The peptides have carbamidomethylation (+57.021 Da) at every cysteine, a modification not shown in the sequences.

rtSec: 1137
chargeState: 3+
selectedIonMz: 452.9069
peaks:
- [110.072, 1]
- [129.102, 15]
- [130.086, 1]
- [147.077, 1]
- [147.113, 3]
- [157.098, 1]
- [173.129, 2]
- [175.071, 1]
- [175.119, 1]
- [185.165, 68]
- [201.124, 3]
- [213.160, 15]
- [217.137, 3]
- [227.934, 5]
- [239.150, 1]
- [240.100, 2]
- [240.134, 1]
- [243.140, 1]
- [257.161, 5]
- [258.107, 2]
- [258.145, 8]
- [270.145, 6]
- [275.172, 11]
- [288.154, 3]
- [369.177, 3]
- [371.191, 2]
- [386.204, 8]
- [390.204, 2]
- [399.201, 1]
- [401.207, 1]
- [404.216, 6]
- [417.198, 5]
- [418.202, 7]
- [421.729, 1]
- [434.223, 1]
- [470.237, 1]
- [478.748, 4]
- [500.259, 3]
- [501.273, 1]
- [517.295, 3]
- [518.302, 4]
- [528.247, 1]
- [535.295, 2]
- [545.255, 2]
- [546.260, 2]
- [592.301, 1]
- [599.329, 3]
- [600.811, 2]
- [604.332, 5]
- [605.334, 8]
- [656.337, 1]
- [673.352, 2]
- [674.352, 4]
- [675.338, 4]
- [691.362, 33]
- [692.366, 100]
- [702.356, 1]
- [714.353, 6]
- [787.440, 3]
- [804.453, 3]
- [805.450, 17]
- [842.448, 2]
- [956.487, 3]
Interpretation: GVMINKDVTHSR (prob. 90%)
Mods: none | Chemical formula: C56H97N19O18S | Precursor error: +0.7 ppm | Backbone bonds with an ion: 8 of 11 | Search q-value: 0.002
Peak identities: 175.119 is y1, 500.259 is y4, 599.329 is y5, 714.353 is y6, 842.448 is y7, 421.729 is y7 2+, 956.487 is y8, 478.748 is y8 2+, 535.295 is y9 2+, 600.811 is y10 2+, 157.098 is b2, 470.237 is y8-NH3 2+, 592.301 is y10-NH3 2+, 129.102 is a2, 110.072 is imm(H)
Likely co-fragmented peptide: VISSIEQK [z=2] - 147.113 is y1, 213.160 is b2, 275.172 is y2, 404.216 is y3, 517.295 is y4, 604.332 is y5, 691.362 is y6

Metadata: Organisms in this study: Mus musculus and Heterocephalus glaber. The protein sample was treated with trypsin for digestion. Instrument and fragmentation method: Orbitrap Exploris 480, HCD.